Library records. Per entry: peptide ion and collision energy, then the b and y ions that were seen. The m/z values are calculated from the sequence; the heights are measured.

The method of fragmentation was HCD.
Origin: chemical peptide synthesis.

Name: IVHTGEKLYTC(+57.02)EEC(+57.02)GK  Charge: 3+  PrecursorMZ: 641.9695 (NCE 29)
147.113 38 y1
204.134 10 y2
213.160 15 b2
350.219 36 b3
364.165 16 y3
451.266 9 b4
493.208 12 y4
523.700 7 y8^2
622.250 16 y5
637.330 8 b6
737.321 31 y12^2
765.425 11 b7
782.281 43 y6
787.845 99 y13^2
856.374 100 y14^2
883.328 48 y7
1046.392 19 y8
1159.476 15 y9

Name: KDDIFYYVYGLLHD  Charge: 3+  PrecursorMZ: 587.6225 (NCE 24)
134.045 4 y1
271.104 24 y2
359.182 25 y6^2
384.188 9 y3
391.690 4 b6^2
408.716 8 y7^2
472.240 6 b4
473.221 10 b7^2
497.272 8 y4
522.755 4 b8^2
554.293 61 y5
619.309 20 b5
717.357 100 y6
782.372 66 b6
816.425 25 y7
945.435 68 b7
979.488 7 y8
1044.504 37 b8

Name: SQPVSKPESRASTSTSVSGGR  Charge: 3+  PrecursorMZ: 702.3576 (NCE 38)
175.119 6 y1
216.098 26 b2
289.162 3 y3
313.151 4 b3
376.194 4 y4
475.262 2 y5
562.294 4 y6
626.816 25 y13^2
663.342 2 y7
721.865 2 b14^2
739.863 84 y15^2
750.374 5 y8
803.911 14 y16^2
847.427 78 y17^2
851.422 3 y9
896.961 26 y18^2
937.466 5 b19^2
938.454 5 y10
945.487 100 y19^2
1009.491 7 y11

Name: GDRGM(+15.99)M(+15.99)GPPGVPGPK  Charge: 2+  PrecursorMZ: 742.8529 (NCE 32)
147.113 9 y1
244.166 27 y2
301.187 14 y3
329.157 1 b3
398.240 100 y4
417.665 2 b8^2
494.702 3 b10^2
497.308 2 y5
544.237 2 b11^2
651.382 2 y7
656.829 3 y13^2
737.271 2 b7
748.435 3 y8
805.457 3 y9
988.398 2 b10
1087.466 22 b11
1241.540 3 b13

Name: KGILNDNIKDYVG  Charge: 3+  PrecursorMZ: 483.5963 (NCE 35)
175.108 11 y2
186.124 5 b2
299.208 20 b3
321.184 1 b6^2
378.206 1 b7^2
412.292 23 b4
498.795 2 b9^2
526.335 7 b5
556.309 100 b10^2
581.293 12 y5
637.841 58 b11^2
641.362 17 b6
694.377 3 y6
755.405 20 b7
868.489 38 b8
996.584 6 b9
1111.611 5 b10

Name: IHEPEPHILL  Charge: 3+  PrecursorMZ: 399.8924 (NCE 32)
132.102 53 y1
239.126 2 b4^2
245.186 3 y2
251.150 69 b2
303.648 2 b5^2
352.174 4 b6^2
380.193 65 b3
420.704 100 b7^2
477.246 17 b4
495.329 2 y4
592.382 8 y5
606.288 28 b5
703.341 32 b6
840.400 21 b7

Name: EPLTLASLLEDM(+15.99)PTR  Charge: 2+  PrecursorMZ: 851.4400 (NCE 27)
175.119 5 y1
227.103 5 b2
340.187 5 b3
373.219 21 y3
441.234 11 b4
520.255 19 y4
554.318 11 b5
574.784 1 y10^2
625.356 15 b6
631.326 1 y11^2
635.282 18 y5
681.850 3 y12^2
712.388 4 b7
738.392 1 y13^2
764.324 42 y6
786.919 5 y14^2
825.472 4 b8
877.408 63 y7
938.556 4 b9
990.492 33 y8
1067.598 2 b10
1077.525 89 y9
1148.562 100 y10
1182.625 2 b11
1261.646 34 y11
1362.693 25 y12
1475.777 6 y13

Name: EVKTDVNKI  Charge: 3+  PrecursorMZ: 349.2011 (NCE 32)
132.102 14 y1
260.197 80 y2
357.213 81 b3
374.240 100 y3
409.243 6 y7^2
473.308 17 y4
573.288 4 b5
588.335 7 y5
672.356 10 b6
689.383 6 y6

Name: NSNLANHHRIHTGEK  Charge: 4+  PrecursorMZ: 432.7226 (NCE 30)
147.113 32 y1
202.082 52 b2
217.616 3 y4^2
326.514 10 y8^3
333.177 18 y3
372.200 9 y9^3
410.215 33 y10^3
420.738 17 y7^2
433.894 77 y11^3
434.225 81 y4
465.904 13 b12^3
471.588 85 y12^3
489.267 60 y8^2
509.603 16 y13^3
538.613 24 y14^3
557.797 39 y9^2
571.283 4 y5
614.818 47 y10^2
650.337 100 y11^2
684.367 3 y6
706.879 35 y12^2
977.528 8 y8